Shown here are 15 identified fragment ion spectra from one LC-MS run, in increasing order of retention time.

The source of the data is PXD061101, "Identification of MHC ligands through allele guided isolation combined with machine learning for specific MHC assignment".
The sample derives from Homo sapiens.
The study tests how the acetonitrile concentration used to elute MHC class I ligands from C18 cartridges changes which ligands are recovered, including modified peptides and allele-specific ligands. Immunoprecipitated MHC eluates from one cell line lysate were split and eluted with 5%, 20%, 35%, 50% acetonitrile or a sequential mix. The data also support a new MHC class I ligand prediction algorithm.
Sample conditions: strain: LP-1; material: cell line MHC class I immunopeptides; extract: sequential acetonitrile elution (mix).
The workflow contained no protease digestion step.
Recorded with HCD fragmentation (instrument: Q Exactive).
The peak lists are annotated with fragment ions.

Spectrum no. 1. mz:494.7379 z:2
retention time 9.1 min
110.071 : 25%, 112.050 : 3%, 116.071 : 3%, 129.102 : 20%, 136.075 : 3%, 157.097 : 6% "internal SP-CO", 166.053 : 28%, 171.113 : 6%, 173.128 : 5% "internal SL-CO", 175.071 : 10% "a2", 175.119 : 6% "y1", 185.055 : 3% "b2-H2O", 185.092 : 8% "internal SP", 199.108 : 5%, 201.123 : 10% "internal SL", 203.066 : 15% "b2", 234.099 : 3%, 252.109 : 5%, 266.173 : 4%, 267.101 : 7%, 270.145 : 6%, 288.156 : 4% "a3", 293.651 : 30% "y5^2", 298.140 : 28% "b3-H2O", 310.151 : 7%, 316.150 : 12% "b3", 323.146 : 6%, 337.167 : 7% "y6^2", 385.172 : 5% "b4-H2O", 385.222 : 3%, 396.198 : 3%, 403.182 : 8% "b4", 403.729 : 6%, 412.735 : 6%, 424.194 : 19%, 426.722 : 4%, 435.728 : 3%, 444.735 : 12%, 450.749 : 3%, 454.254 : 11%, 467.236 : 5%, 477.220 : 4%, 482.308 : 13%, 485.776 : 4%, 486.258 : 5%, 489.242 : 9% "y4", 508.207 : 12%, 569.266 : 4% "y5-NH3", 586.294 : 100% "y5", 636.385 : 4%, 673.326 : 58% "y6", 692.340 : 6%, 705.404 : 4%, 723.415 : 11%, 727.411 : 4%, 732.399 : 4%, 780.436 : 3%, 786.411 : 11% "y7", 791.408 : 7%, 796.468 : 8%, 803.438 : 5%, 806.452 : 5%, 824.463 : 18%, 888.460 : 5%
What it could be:
1. DSLSPGQER: 99%
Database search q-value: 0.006

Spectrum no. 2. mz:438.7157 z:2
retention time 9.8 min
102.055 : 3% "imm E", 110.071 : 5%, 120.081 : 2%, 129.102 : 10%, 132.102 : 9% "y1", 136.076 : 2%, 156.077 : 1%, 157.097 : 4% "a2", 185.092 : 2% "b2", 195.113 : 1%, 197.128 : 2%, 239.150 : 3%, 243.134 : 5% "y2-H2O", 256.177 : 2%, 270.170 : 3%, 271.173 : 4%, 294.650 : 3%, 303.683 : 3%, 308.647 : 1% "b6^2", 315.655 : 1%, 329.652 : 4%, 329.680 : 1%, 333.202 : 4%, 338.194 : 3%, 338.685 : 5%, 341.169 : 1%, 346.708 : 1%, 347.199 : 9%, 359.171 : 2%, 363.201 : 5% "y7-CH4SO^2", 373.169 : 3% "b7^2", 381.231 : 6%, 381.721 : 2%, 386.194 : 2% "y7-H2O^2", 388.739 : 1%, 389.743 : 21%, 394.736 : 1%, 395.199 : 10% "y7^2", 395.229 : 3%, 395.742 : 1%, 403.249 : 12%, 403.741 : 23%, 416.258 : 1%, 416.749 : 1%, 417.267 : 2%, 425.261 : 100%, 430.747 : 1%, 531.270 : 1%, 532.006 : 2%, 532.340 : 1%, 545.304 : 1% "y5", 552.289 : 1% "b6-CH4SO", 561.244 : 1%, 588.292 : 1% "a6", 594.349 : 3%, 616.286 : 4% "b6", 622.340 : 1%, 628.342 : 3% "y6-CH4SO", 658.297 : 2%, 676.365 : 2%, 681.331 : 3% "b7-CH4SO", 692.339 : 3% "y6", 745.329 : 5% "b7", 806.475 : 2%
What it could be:
1. SPM[Oxidation]RGAEL: 90%
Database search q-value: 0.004

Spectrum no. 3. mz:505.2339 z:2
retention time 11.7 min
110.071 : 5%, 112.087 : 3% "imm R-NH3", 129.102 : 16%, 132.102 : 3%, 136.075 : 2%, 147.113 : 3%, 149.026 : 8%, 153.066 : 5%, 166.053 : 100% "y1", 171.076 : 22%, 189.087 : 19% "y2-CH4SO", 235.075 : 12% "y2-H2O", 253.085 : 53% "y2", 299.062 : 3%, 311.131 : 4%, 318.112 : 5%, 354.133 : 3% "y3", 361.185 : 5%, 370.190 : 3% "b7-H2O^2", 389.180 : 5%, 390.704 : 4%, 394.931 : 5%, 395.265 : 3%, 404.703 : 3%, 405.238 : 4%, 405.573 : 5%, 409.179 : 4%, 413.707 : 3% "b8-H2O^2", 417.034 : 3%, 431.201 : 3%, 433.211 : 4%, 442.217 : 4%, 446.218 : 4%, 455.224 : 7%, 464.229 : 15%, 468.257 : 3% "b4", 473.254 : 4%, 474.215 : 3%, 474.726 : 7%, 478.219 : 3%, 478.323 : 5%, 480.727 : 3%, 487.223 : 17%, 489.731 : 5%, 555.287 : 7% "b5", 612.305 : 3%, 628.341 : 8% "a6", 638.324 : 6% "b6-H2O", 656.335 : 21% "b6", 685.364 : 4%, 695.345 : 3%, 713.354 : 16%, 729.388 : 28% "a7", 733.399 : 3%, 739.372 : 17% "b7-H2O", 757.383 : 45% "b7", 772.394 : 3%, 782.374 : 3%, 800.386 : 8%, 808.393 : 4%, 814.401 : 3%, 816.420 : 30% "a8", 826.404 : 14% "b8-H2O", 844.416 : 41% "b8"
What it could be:
1. [Gln->pyro-Glu]-QIRSSTTSM[Oxidation]: 99%
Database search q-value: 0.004

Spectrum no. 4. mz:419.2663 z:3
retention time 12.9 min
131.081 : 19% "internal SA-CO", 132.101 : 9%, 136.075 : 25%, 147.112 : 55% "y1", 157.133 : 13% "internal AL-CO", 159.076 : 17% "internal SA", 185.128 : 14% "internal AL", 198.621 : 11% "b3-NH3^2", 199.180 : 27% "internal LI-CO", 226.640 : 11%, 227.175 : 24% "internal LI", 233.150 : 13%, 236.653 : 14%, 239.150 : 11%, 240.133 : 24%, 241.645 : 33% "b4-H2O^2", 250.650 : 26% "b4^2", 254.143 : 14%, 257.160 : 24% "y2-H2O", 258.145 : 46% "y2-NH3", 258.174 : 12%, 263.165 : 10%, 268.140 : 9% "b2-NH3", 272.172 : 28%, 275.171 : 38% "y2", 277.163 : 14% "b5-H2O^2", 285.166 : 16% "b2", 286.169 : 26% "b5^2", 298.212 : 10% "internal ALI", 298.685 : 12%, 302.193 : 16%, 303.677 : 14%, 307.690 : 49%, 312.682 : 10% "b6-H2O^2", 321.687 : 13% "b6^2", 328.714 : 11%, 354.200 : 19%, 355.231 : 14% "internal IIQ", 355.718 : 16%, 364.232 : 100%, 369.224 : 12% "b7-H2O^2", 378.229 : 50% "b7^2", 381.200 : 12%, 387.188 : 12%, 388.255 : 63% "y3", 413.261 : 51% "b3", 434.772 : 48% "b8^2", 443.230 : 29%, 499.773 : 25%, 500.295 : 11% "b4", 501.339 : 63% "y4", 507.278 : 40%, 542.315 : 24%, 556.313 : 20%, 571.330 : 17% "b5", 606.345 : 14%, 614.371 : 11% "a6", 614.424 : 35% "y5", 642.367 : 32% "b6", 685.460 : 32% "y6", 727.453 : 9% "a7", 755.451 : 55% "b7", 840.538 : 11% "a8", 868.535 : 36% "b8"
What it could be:
1. RQKSAALIIQK: 99%
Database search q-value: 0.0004

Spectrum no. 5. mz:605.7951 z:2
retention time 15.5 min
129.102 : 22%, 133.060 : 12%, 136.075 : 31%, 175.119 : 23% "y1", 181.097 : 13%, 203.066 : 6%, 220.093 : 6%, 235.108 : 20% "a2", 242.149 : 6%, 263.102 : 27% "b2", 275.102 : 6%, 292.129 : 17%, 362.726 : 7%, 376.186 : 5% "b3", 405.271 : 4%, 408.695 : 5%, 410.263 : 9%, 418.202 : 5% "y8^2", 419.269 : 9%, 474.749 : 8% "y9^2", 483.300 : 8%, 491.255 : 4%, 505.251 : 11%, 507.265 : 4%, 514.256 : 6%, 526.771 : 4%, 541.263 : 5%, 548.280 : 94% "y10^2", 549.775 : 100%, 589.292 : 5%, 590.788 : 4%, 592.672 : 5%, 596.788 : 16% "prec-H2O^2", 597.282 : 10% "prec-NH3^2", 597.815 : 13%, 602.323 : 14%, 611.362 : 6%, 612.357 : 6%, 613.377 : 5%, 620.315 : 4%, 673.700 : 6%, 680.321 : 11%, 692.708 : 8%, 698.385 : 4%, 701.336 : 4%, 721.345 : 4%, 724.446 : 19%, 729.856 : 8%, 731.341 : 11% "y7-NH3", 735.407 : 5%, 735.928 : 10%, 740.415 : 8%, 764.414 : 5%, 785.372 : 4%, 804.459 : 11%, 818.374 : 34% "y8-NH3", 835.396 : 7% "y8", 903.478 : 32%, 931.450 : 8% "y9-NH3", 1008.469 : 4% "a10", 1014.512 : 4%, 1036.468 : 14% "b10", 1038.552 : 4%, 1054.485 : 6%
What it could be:
1. DFISGGSRSER: 90%
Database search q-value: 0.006

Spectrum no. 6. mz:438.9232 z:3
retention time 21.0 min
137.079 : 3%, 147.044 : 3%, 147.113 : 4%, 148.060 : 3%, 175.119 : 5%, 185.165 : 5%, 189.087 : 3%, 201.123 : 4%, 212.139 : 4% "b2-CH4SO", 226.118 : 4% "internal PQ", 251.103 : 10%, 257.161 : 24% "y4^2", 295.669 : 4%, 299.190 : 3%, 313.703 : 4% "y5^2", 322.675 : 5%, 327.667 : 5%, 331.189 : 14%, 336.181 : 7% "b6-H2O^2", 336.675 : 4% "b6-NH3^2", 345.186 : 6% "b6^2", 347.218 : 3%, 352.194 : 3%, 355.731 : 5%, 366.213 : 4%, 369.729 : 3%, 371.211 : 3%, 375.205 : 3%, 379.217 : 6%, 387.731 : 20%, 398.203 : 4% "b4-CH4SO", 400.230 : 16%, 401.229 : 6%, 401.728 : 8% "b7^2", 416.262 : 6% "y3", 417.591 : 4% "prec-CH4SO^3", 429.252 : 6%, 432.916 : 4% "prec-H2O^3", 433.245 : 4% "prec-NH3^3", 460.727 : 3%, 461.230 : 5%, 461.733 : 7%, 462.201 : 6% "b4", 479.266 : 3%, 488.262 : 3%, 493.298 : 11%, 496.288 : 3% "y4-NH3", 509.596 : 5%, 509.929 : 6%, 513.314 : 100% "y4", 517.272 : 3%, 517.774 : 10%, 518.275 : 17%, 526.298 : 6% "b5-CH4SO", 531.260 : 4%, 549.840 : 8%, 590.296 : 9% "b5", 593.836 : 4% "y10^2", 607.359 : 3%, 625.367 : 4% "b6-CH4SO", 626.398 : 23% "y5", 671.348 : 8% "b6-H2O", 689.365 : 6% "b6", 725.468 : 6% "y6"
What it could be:
1. KM[Oxidation]ADKVLPQRI: 99%
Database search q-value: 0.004

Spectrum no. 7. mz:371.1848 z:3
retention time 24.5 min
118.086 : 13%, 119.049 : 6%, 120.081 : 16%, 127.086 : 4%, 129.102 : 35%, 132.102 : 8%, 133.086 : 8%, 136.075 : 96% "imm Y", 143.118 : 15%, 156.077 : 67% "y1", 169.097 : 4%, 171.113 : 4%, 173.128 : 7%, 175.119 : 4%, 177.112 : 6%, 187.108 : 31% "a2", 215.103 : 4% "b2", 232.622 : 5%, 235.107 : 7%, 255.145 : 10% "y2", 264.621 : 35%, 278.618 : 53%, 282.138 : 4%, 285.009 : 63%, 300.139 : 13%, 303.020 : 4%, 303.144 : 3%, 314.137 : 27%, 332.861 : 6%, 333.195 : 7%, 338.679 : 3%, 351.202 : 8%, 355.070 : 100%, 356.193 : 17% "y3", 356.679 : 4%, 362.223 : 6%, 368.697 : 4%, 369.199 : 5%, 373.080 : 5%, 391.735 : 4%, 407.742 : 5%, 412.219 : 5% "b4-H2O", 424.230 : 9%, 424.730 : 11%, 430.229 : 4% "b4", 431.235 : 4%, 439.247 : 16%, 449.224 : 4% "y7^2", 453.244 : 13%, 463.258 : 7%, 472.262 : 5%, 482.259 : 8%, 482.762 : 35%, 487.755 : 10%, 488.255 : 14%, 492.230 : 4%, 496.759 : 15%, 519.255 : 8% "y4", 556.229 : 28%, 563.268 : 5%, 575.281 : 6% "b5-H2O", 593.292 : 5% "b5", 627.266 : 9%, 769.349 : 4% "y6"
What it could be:
1. DVKSYYTVH: 99%
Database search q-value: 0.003

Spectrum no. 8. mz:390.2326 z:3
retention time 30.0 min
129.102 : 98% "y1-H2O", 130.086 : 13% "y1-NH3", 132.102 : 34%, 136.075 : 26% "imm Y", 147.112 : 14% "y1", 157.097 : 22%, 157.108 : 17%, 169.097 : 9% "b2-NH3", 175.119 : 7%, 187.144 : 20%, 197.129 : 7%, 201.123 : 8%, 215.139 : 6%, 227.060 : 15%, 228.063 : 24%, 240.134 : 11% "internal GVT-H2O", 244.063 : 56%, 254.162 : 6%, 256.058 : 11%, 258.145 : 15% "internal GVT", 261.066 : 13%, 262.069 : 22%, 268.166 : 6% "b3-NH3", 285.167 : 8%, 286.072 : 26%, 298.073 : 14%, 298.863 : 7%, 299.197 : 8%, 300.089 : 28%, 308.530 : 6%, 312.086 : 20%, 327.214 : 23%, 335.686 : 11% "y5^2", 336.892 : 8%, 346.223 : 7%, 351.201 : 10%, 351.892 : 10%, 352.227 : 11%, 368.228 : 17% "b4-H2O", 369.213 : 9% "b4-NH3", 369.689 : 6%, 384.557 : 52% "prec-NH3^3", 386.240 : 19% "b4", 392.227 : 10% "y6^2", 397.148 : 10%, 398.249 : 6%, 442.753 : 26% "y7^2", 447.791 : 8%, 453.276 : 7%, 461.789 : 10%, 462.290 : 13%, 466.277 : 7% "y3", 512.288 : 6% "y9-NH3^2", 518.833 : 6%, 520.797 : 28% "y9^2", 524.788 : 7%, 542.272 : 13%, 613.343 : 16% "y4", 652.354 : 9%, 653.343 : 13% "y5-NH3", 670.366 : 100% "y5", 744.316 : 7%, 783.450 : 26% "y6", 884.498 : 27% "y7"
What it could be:
1. KGVTLGFRYK: 99%
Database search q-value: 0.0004

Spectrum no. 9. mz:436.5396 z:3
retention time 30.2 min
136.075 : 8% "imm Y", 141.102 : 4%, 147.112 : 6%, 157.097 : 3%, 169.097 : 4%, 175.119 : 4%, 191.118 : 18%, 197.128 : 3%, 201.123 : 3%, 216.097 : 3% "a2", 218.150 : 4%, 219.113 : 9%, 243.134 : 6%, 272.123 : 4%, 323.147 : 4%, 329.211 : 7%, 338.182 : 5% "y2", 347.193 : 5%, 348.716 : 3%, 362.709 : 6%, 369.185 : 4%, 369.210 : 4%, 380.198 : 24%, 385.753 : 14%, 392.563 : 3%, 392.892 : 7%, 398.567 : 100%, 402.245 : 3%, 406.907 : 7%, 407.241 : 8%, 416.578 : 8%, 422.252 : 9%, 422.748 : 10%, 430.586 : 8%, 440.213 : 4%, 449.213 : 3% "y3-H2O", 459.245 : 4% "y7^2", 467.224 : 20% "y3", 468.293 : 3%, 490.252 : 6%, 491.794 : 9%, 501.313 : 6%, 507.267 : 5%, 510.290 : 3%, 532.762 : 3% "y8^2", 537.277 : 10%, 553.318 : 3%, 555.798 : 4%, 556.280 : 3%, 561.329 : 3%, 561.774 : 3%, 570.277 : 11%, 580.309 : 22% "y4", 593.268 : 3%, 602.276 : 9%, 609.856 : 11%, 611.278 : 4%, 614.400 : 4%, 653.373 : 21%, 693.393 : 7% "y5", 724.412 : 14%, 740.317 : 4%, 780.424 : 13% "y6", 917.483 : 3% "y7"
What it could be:
1. NEM[Oxidation]HSLLERY: 99%
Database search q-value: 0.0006

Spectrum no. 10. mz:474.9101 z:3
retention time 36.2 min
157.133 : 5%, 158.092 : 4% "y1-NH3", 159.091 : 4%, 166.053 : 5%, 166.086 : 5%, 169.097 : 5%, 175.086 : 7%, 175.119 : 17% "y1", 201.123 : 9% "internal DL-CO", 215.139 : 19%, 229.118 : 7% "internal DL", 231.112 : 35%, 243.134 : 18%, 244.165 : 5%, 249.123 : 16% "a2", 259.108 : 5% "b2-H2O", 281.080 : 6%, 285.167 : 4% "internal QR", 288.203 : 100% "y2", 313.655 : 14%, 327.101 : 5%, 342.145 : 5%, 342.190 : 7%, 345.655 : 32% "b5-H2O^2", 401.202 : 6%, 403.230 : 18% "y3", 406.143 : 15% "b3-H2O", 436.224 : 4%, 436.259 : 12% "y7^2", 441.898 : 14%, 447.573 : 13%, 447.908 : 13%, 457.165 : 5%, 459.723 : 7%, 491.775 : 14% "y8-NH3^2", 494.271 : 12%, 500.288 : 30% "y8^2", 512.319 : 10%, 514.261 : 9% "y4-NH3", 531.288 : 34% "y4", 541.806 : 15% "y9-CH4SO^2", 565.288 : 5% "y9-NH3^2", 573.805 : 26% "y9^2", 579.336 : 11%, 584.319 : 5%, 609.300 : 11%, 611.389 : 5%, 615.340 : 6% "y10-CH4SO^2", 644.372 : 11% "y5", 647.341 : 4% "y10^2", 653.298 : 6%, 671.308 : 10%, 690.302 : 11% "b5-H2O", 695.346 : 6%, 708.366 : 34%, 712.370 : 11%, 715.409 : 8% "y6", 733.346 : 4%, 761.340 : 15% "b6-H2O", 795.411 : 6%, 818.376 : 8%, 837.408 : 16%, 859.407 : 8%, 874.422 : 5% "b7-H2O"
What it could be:
1. EFM[Oxidation]QRALQDLR: 99%
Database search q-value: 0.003

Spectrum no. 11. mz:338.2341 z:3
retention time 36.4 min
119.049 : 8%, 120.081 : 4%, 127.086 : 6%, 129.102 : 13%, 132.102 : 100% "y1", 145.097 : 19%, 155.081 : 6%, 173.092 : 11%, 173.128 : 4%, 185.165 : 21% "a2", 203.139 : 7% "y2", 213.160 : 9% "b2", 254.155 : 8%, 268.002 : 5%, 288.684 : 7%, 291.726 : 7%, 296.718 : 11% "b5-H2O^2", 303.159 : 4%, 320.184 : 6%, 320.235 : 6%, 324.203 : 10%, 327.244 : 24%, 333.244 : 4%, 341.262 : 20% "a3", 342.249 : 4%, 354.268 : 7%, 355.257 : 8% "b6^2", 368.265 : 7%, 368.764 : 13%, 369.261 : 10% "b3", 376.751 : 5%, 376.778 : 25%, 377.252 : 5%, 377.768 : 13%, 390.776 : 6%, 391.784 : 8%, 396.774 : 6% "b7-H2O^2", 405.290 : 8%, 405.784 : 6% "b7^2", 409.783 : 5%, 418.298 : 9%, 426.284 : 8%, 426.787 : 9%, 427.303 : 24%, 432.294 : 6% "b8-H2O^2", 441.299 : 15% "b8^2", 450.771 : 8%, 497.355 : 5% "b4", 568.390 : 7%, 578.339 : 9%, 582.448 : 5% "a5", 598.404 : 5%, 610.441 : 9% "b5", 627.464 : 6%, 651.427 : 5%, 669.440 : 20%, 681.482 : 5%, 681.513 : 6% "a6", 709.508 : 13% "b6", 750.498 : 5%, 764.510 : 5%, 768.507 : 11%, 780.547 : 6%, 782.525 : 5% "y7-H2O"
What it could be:
1. IVRKLVTAL: 98%
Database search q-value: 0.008

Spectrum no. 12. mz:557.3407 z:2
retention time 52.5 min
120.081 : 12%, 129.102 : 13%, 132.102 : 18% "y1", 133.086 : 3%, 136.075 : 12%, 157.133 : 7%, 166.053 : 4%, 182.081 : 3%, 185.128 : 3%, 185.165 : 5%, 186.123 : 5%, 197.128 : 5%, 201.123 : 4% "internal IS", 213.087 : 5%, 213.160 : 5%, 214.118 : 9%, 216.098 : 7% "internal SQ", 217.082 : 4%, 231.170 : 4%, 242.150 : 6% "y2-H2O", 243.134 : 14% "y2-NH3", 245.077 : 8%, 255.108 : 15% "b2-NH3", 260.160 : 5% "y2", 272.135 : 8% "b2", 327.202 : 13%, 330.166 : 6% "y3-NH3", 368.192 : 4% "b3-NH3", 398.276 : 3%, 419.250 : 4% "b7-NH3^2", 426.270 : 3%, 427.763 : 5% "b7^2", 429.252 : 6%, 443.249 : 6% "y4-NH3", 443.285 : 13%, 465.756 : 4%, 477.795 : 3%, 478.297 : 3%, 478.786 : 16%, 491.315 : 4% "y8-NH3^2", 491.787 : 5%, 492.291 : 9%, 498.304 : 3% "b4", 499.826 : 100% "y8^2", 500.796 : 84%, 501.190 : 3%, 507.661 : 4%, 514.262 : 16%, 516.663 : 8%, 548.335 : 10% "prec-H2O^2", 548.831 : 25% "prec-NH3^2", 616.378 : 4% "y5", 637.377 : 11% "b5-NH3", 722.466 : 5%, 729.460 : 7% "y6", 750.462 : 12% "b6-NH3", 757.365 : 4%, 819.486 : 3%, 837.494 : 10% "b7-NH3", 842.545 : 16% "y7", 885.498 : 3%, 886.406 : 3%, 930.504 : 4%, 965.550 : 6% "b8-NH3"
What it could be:
1. DRLLRISQL: 99%
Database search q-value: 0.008

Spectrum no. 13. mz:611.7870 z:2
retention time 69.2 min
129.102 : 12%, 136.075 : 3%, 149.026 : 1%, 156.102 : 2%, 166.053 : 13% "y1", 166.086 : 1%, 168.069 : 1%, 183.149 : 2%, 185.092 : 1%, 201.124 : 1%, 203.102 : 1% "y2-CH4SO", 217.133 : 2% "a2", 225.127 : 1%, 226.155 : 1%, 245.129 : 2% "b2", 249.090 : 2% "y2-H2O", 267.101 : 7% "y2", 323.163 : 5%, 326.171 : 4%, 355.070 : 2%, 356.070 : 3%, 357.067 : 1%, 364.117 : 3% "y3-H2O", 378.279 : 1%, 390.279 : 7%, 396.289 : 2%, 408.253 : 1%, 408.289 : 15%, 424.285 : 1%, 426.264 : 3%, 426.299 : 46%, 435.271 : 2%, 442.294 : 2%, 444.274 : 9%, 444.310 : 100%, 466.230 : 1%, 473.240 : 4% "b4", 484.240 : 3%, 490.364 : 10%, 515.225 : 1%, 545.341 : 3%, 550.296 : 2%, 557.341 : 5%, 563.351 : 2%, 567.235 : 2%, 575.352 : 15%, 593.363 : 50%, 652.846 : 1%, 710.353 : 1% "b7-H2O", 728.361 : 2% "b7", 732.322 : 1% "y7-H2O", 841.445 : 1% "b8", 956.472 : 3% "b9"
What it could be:
1. FPIDPGTLDTM[Oxidation]: 90%
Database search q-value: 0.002

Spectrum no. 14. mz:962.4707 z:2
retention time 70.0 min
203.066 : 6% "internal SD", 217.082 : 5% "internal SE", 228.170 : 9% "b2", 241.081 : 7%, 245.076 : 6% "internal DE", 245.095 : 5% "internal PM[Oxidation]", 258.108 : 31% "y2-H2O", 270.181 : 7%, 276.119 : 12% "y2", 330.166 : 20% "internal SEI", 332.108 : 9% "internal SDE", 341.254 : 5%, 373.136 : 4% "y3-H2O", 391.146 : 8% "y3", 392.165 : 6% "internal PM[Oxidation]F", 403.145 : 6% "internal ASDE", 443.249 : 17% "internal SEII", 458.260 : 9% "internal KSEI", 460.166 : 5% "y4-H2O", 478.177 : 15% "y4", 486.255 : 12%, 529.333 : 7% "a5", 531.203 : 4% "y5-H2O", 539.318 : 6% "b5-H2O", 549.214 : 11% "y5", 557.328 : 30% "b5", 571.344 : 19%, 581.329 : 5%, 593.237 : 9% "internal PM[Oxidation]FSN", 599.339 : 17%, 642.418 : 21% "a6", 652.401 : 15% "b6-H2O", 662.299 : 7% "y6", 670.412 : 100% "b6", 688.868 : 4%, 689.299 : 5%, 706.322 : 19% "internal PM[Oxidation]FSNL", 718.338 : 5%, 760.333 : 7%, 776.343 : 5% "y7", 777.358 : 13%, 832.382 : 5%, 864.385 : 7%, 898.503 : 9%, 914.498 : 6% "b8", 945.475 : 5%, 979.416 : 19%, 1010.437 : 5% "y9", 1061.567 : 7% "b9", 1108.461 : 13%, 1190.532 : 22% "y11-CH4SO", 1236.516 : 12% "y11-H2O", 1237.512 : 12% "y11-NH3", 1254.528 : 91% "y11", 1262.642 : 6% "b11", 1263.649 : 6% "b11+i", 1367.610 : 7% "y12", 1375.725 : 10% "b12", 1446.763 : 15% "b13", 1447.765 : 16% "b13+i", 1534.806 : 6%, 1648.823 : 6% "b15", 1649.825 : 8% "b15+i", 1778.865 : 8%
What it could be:
1. VKSEIIPM[Oxidation]FSNLASDEQ: 99%
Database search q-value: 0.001

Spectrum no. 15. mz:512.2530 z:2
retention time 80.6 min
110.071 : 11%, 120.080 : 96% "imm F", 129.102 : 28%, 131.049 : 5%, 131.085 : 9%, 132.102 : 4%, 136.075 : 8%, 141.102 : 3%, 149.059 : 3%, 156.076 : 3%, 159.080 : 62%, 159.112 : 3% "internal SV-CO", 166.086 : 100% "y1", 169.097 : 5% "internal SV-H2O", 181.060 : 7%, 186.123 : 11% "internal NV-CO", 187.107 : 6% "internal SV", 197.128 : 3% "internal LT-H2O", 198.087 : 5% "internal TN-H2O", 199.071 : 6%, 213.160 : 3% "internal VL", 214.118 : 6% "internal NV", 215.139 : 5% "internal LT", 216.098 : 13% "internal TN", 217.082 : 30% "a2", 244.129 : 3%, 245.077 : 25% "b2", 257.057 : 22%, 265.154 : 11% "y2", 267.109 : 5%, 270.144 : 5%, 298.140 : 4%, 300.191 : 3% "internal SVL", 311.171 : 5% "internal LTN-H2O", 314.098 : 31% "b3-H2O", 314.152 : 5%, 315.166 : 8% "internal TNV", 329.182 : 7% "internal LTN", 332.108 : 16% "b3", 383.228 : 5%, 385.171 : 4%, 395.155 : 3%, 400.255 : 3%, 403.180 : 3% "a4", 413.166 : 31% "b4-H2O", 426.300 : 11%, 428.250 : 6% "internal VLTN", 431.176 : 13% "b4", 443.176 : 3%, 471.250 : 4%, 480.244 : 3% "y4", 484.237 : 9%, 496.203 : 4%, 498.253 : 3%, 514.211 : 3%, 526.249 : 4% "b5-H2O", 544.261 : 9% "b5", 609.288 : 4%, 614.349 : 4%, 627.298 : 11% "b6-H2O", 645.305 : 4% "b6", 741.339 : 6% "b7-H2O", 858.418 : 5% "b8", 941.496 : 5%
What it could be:
1. DESVLTNVF: 99%
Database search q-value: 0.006